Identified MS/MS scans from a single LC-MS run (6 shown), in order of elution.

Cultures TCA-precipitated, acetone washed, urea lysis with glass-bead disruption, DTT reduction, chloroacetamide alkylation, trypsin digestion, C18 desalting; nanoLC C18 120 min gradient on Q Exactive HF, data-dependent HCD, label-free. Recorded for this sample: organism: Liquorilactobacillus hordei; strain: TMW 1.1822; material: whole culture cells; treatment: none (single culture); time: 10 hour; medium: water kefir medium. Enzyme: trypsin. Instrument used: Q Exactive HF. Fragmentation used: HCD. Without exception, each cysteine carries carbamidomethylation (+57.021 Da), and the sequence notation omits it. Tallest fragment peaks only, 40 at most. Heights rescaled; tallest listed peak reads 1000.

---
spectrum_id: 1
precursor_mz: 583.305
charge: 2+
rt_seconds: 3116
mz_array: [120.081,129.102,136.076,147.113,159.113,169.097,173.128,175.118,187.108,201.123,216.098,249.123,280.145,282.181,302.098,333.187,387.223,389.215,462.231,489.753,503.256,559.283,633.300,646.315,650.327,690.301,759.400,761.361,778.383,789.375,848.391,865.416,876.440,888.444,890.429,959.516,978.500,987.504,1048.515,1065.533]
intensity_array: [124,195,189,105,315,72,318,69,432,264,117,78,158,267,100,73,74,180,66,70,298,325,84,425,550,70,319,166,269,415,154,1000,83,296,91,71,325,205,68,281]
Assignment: VSLSQFNNQK with an M+1 precursor
Conf.: very high, 99%
Share of listed intensity explained: 66%; Bonds covered: 9 of 9; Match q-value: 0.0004; Precursor neutral mass: 1164.595 Da (M+1 peak)
Assignments: 865.416: y7, 650.327: y5, 187.108: b2, 978.500: y8, 173.128: int. SL-CO, 159.113: a2, 503.256: y4, 1065.533: y9, 778.383: y6, 282.181: b3-H2O, 201.123: int. SL, 129.102: y1-H2O, 389.215: y3, 761.361: y6-NH3, 848.391: y7-NH3, 120.081: immonium F, 216.098: int. SQ, 147.113: y1, 890.429: b8, 633.300: y5-NH3, 387.223: b4, 169.097: b2-H2O, 489.753: y8²⁺, 1048.515: y9-NH3

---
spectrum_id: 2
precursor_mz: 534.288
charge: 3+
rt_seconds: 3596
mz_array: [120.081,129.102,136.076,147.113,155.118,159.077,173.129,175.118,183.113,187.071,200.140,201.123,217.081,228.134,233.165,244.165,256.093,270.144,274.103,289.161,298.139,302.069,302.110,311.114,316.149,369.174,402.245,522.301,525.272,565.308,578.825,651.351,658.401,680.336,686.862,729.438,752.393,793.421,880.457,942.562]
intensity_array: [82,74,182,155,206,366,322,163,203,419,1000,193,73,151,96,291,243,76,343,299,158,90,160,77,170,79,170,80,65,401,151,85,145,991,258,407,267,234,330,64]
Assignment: NIDTVDNVANQIRK with an M+1 precursor
Conf.: high, 90%
Share of listed intensity explained: 29%; Bonds covered: 5 of 13; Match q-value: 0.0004; Precursor neutral mass: 1599.842 Da (M+1 peak)
Assignments: 200.140: a2, 729.438: y6, 686.862: y12²⁺, 316.149: int. DTV, 298.139: int. DTV-H2O, 147.113: y1, 578.825: y10²⁺, 228.134: b2, 658.401: y5, 129.102: y1-H2O, 525.272: b5-H2O

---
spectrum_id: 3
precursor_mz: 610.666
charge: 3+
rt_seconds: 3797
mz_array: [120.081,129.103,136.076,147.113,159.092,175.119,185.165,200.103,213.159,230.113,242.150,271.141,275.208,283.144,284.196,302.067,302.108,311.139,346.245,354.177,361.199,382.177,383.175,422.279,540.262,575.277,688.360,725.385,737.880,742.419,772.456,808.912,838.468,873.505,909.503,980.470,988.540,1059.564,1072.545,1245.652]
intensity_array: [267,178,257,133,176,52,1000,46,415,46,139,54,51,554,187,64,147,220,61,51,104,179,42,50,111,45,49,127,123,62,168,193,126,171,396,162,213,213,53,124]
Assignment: LVAAGATWADTPTEVAKK with an M+1 precursor
Conf.: very high, 99%
Share of listed intensity explained: 54%; Bonds covered: 11 of 17; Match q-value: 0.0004; Precursor neutral mass: 1828.976 Da (M+1 peak)
Assignments: 185.165: a2, 213.159: b2, 988.540: y9, 1059.564: y10, 808.912: y16²⁺, 284.196: b3, 129.103: y1-H2O, 159.092: immonium W, 873.505: y8, 772.456: y7, 242.150: int. VAA, 147.113: y1, 1245.652: y11, 737.880: y14²⁺, 346.245: y3, 271.141: int. AAGA, 275.208: y2, 200.103: int. AAG, 230.113: int. GAT

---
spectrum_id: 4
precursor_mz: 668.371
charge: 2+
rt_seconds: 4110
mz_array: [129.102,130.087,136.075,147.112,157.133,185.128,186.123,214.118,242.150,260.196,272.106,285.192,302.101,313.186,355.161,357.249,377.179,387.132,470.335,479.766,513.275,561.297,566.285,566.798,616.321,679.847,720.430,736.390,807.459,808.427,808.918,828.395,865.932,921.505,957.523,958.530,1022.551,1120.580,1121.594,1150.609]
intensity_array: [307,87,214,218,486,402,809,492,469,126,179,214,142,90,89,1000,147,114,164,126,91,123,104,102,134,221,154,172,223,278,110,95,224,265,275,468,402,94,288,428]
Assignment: LAGATNSSYLPLK with an M+1 precursor
Conf.: very high, 99%
Share of listed intensity explained: 53%; Bonds covered: 10 of 12; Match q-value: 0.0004; Precursor neutral mass: 1334.727 Da (M+1 peak)
Assignments: 357.249: y3, 157.133: a2, 242.150: b3, 1150.609: y11, 185.128: b2, 1022.551: y9, 129.102: y1-H2O, 921.505: y8, 807.459: y7, 147.112: y1, 136.075: immonium Y, 285.192: a4, 470.335: y4, 720.430: y6, 260.196: y2, 566.798: y11-H2O²⁺, 313.186: b4, 130.087: y1-NH3

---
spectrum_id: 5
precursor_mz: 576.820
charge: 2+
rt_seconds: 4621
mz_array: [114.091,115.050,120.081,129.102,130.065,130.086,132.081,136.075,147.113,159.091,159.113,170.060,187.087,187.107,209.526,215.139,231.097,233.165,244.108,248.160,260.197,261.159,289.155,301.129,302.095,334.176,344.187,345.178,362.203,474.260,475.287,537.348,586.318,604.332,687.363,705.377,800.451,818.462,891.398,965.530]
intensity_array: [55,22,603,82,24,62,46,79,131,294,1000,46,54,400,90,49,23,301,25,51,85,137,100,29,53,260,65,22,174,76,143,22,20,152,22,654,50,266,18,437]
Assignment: SVFLTELNTK with an M+1 precursor
Conf.: very high, 99%
Share of listed intensity explained: 82%; Bonds covered: 8 of 9; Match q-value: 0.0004; Precursor neutral mass: 1151.625 Da (M+1 peak)
Assignments: 159.113: a2, 705.377: y6, 120.081: immonium F, 965.530: y8, 187.107: b2, 233.165: int. FL-CO, 818.462: y7, 334.176: b3, 362.203: y3, 604.332: y5, 475.287: y4, 261.159: int. FL, 147.113: y1, 129.102: y1-H2O, 474.260: y8-H2O²⁺, 130.086: y1-NH3, 248.160: y2, 800.451: y7-H2O, 215.139: int. LT, 231.097: int. TE, 345.178: y3-NH3, 687.363: y6-H2O, 586.318: y5-H2O

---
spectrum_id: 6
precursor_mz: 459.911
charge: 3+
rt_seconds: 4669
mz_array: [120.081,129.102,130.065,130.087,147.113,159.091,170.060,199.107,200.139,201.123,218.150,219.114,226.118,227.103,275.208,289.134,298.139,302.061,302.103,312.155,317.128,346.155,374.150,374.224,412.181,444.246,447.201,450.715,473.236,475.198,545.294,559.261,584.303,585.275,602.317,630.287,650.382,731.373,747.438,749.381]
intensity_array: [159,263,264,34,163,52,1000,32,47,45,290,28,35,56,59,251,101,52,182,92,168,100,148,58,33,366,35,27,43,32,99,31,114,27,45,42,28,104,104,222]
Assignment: DPQAFAPFLDKK with an M+1 precursor
Conf.: high, 90%
Share of listed intensity explained: 19%; Bonds covered: 5 of 11; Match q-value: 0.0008; Precursor neutral mass: 1376.711 Da (M+1 peak)
Assignments: 129.102: y1-H2O, 147.113: y1, 120.081: immonium F, 747.438: y6, 275.208: y2, 374.224: y6²⁺, 630.287: b6, 130.087: y1-NH3, 412.181: b4, 650.382: y5